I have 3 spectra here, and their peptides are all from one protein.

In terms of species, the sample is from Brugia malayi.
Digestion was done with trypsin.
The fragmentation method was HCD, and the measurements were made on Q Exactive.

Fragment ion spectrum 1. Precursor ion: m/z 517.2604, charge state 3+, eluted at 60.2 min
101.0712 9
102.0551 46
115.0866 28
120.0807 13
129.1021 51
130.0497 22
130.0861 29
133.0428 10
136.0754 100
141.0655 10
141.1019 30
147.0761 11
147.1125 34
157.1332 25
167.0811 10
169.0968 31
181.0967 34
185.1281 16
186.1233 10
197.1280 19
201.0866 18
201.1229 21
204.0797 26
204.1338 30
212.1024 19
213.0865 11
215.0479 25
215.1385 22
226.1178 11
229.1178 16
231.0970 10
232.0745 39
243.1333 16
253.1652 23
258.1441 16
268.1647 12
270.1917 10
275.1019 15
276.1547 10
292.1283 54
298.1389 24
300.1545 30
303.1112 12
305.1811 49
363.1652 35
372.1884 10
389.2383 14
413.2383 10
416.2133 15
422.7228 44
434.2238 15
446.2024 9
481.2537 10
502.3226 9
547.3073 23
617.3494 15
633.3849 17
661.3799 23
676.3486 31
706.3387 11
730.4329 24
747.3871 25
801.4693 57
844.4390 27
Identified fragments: y1+ +K = 147.11, y2+ +G = 204.13, y3+ +T = 305.18, y4+ +E = 434.22, y5+ +L = 547.31, y6+ +E = 676.35, y7+ +A = 747.39, y8+ +P = 844.44, y8++ = 422.72, b2+ +YQ = 292.13, b3+ +A = 363.17, b6+ +LTE = 706.34, y1-H2O+ = 129.10, y1-NH3+ = 130.09, y2-H2O+ = 186.12, y4-H2O+ = 416.21, b2-NH3+ = 275.10, int. EPA = 298.14, Imm-Q = 101.07, Imm-E = 102.06, Imm-Y = 136.08
Peptide candidates:
- YQALTEPAELETGK (highly likely, 90%)

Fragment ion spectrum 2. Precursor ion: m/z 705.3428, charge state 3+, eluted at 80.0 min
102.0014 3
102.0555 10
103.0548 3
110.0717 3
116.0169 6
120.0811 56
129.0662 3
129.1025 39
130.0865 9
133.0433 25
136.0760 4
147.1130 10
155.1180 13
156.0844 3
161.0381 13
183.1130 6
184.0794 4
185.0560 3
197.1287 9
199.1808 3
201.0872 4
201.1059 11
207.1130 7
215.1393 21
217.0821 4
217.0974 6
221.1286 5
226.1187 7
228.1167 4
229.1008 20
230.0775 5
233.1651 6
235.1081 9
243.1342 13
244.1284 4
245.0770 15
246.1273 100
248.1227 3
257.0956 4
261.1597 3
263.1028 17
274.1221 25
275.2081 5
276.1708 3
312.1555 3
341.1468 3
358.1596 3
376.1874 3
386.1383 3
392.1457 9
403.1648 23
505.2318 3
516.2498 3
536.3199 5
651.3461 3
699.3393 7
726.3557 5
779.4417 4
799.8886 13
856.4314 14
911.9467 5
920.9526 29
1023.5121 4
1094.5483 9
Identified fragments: y1+ +K = 147.11, y2+ +K = 275.21, y4+ +NF = 536.32, y5+ +D = 651.35, y6+ +K = 779.44, y8+ +ED = 1023.51, y9+ +A = 1094.55, y12++ +DEI = 726.36, y13++ +F = 799.89, y14++ +L = 856.43, y15++ +E = 920.95, b2+ +C(cam)L = 274.12, b3+ +E = 403.16, b4+ +L = 516.25, y1-H2O+ = 129.10, y1-NH3+ = 130.09, y15-H2O++ = 911.95, a1+ = 133.04, a2+ = 246.13, parent-H2O+++ = 699.34, int. AE = 201.09, int. LE-CO = 215.14, int. DE-CO = 217.08, int. DN = 230.08, int. LF-CO = 233.17, int. FD-CO = 235.11, int. LE = 243.13, int. DK = 244.13, int. DE = 245.08, int. LF = 261.16, int. FD = 263.10, int. FK = 276.17, int. DEI = 358.16, int. LFD = 376.19, int. FDE = 392.15, int. ELFD = 505.23, Imm-E = 102.06, Imm-F = 120.08
Peptide candidates:
- C(cam)LELFDEIAEDKDNFKK (almost certain, 99%)

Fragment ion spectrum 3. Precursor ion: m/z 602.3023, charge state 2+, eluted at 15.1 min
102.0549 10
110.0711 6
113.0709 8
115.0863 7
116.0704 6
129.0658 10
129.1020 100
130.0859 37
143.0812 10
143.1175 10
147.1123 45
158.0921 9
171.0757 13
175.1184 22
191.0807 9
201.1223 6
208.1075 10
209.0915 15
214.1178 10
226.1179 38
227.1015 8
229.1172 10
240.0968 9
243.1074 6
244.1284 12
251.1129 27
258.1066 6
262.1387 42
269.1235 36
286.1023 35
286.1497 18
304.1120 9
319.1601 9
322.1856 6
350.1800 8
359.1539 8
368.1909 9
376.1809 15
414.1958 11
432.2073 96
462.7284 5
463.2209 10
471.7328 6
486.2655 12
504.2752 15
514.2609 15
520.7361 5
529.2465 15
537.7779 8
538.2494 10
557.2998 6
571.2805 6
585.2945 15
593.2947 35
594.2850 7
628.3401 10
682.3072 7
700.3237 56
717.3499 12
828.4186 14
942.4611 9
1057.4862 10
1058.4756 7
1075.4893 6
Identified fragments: y1+ +K = 147.11, y2+ +D = 262.14, y3+ +N = 376.18, y4+ +K = 504.28, y9++ = 537.78, b2+ +ER = 286.15, b4+ +VE = 514.26, b5+ +A = 585.29, b6+ +D = 700.32, b7+ +K = 828.42, b8+ +N = 942.46, b8++ = 471.73, b9+ +D = 1057.49, b9++ = 529.25, y1-H2O+ = 129.10, y1-NH3+ = 130.09, y2-H2O+ = 244.13, y3-NH3+ = 359.15, y4-H2O+ = 486.27, b2-NH3+ = 269.12, b3-NH3+ = 368.19, b6-H2O+ = 682.31, b8-H2O++ = 462.73, b8-NH3++ = 463.22, b9-NH3++ = 520.74, a1+ = 102.05, a5+ = 557.30, parent-H2O++ = 593.29, int. VE-CO = 201.12, int. VE = 229.12
Peptide candidates:
- ERVEADKNDK (almost certain, 99%)

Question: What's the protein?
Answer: Heat shock protein 90 (bma-hsp-90, A0A0H5S7Y7).

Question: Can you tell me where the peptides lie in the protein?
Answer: YQALTEPAELETGK (51-64), CLELFDEIAEDKDNFKK (402-418), ERVEADKNDK (630-639).

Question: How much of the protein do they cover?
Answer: 41 of 717 residues; coverage 6%.